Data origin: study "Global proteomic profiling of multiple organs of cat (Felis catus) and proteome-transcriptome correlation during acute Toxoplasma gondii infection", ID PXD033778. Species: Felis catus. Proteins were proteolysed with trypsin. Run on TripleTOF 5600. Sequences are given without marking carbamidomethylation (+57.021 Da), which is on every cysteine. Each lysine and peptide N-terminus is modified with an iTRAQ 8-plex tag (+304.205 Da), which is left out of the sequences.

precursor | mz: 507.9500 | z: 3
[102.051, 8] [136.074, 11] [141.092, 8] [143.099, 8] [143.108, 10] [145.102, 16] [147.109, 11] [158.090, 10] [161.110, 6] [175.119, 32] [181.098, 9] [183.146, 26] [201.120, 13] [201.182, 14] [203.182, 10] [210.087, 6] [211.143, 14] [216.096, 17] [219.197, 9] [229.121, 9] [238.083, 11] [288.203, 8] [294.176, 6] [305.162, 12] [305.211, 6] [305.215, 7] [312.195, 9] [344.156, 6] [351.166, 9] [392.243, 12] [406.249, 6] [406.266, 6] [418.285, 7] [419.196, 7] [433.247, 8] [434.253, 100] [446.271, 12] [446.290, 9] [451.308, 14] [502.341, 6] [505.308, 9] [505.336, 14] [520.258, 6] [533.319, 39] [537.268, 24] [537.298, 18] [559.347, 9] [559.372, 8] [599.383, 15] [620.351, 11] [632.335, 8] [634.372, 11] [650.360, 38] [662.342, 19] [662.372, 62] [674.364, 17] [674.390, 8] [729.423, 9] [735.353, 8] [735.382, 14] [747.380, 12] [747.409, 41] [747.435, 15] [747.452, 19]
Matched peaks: 434.25 is b1 | 662.37 is b3 | 747.41 is y6 | 533.32 is b2 | 650.36 is y5 | 175.12 is y1 | 537.27 is y4 | 216.10 is internal-TN | 211.14 is internal-LP | 305.16 is y2-NH3 | 634.37 is a3 | 158.09 is y1-NH3 | 419.20 is y3-NH3 | 305.21 is cleaved tag
Interpretation: EVELPLTNFR, almost certain, 99%
Mods: only the fixed ones; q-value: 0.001; Protein match: E3 ubiquitin-protein ligase (HECTD1, A0ABI7Z9K0); Location: 1831-1840; Taxon: Felis catus